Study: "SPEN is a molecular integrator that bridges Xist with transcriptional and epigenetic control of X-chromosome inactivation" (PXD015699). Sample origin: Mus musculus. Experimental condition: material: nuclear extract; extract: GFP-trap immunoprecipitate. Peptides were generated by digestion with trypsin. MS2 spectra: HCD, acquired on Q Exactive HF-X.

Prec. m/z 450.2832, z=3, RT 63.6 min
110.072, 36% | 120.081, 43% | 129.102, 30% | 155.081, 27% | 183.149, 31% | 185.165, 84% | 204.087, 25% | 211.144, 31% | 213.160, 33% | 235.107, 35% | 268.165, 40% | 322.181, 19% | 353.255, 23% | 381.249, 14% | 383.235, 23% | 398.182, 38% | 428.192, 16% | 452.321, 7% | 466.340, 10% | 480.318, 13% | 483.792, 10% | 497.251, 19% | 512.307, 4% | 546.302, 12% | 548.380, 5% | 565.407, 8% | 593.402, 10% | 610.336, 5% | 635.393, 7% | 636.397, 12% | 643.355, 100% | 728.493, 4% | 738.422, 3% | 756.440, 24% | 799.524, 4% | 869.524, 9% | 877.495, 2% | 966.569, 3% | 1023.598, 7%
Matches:
  VLLGPLLPYHVK (confidence 99%)
Molecular formula: C67H109N15O14; Precursor mass error: -0.1 ppm; Intensity explained: 74%; Source protein: HAUS augmin-like complex subunit 5 (Haus5, Q9D786); Protein's organism: Mus musculus; Order not shown by the fragments: V1-L2, Y9-K12
Assignments: y4 at 546.302, y5 at 643.355, y5^2 at 322.181, y6 at 756.440, y7 at 869.524, y8 at 966.569, y8^2 at 483.792, y9 at 1023.598, y9^2 at 512.307, b2 at 213.160, b5 at 480.318, b6 at 593.402, y1-18 at 129.102, a2 at 185.165, a5 at 452.321, a6 at 565.407, GP internal at 155.081, PL-28 internal at 183.149, PL internal at 211.144, LGP internal at 268.165, LLGP internal at 381.249, PYH internal at 398.182, PYHV internal at 497.251, Imm-H at 110.072